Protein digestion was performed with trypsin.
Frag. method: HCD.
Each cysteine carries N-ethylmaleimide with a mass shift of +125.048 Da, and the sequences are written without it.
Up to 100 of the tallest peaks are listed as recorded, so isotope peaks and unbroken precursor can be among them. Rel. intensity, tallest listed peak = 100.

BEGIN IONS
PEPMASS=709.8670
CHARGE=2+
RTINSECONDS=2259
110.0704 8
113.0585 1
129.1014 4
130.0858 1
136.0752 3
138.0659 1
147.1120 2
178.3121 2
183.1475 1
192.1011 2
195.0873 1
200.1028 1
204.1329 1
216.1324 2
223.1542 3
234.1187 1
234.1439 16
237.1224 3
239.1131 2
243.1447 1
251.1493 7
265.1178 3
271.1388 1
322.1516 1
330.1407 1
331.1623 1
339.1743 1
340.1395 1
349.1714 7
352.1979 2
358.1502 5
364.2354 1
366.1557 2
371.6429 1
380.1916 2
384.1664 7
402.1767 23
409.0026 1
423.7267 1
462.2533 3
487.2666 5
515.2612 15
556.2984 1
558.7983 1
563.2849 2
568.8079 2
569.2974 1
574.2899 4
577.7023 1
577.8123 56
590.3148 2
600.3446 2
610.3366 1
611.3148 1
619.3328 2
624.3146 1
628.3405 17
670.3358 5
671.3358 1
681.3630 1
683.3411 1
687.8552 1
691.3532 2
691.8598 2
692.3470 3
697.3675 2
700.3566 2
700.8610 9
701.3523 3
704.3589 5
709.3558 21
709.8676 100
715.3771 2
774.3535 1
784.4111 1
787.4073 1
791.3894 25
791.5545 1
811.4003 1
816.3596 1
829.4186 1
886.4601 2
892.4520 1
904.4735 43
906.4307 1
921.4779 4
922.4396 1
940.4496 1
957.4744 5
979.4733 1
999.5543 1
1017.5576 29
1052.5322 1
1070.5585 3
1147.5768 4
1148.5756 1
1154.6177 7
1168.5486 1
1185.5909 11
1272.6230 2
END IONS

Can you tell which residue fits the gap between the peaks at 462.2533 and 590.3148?
Here the gap is 128.0615, a match for glutamine (Q) with its residue mass of 128.0586.

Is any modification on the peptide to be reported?
No reportable modification.

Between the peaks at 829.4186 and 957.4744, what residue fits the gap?
Here the gap is 128.0558, a match for glutamine (Q) with its residue mass of 128.0586.

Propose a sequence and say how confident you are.
1. YTHLLSNQLDSK (99%)

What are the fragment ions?
precursor(2+) at 709.8676 | y10(2+) at 577.8123 | y8 at 904.4735 | y9 at 1017.5576 | y7 at 791.3894 | b3 at 402.1767 | b5 at 628.3405 | y2 at 234.1439 | b4 at 515.2612 | b10 at 1185.5909 | precursor-H2O(2+) at 700.8610 | imm H at 110.0704 | y10 at 1154.6177 | b3-H2O at 384.1664 | int(HL) at 251.1493 | y3 at 349.1714 | y6 at 704.3589 | b8 at 957.4744 | a4 at 487.2666 | y1-H2O at 129.1014 | b9 at 1070.5585 | b2 at 265.1178 | a2 at 237.1224 | y4 at 462.2533 | int(HL-CO) at 223.1542 | precursor-NH3(2+) at 701.3523 | imm Y at 136.0752 | y1 at 147.1120 | int(THL) at 352.1979 | int(TH) at 239.1131 | y10-H2O(2+) at 568.8079 | y2-H2O at 216.1324 | y11-H2O(2+) at 619.3328 | y5 at 590.3148 | y8-H2O at 886.4601 | b6 at 715.3771 | b6-H2O at 697.3675 | b11 at 1272.6230 | b8-NH3 at 940.4496 | b5-H2O at 610.3366 | y9-H2O at 999.5543 | y1-NH3 at 130.0858 | int(HLL) at 364.2354 | y10-NH3(2+) at 569.2974 | int(SNQ) at 330.1407 | y3-H2O at 331.1623 | b7 at 829.4186

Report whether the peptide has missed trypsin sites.
The peptide contains none.

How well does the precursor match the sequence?
With a calculated m/z of 709.8673, the error comes to -0.5 ppm.

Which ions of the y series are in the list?
y1, y2, y3, y4, y5, y6, y7, y8, y9 and y10.

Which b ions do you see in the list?
b2, b3, b4, b5, b6, b7, b8, b9, b10 and b11.